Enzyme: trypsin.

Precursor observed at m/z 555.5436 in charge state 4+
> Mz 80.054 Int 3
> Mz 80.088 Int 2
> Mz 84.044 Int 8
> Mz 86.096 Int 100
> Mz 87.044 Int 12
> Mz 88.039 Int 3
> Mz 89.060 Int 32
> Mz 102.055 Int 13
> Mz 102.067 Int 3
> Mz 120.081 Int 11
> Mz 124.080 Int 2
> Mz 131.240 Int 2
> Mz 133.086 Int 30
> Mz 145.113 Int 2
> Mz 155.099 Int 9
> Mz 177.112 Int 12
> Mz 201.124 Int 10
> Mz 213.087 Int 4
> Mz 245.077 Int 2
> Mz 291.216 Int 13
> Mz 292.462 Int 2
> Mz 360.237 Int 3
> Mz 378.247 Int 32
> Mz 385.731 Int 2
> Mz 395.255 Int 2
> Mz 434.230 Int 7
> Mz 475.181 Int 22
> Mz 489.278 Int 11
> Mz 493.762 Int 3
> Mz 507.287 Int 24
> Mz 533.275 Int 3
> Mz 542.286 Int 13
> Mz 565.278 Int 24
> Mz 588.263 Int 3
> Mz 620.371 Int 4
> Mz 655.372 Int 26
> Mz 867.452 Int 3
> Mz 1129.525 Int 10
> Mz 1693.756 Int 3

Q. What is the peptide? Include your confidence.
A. (itraq4)-HLM(ox)LPDFDLLEDIESK(itraq4)
Posterior probability: 98%

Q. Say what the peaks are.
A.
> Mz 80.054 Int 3 ?
> Mz 80.088 Int 2 ?
> Mz 84.044 Int 8 immonium E-H2O
> Mz 86.096 Int 100 immonium L/I
> Mz 87.044 Int 12 ?
> Mz 88.039 Int 3 immonium D
> Mz 89.060 Int 32 ?
> Mz 102.055 Int 13 immonium E
> Mz 102.067 Int 3 ?
> Mz 120.081 Int 11 immonium F
> Mz 124.080 Int 2 ?
> Mz 131.240 Int 2 ?
> Mz 133.086 Int 30 ?
> Mz 145.113 Int 2 ?
> Mz 155.099 Int 9 ?
> Mz 177.112 Int 12 ?
> Mz 201.124 Int 10 ?
> Mz 213.087 Int 4 internal-PD
> Mz 245.077 Int 2 internal-ED
> Mz 291.216 Int 13 y1
> Mz 292.462 Int 2 ?
> Mz 360.237 Int 3 y2-H2O
> Mz 378.247 Int 32 y2
> Mz 385.731 Int 2 ?
> Mz 395.255 Int 2 b2
> Mz 434.230 Int 7 b6²⁺
> Mz 475.181 Int 22 internal-PDFD
> Mz 489.278 Int 11 y3-H2O
> Mz 493.762 Int 3 ?
> Mz 507.287 Int 24 y3
> Mz 533.275 Int 3 ?
> Mz 542.286 Int 13 b3
> Mz 565.278 Int 24 b8²⁺
> Mz 588.263 Int 3 internal-PDFDL
> Mz 620.371 Int 4 y4
> Mz 655.372 Int 26 b4
> Mz 867.452 Int 3 b6
> Mz 1129.525 Int 10 b8
> Mz 1693.756 Int 3 ?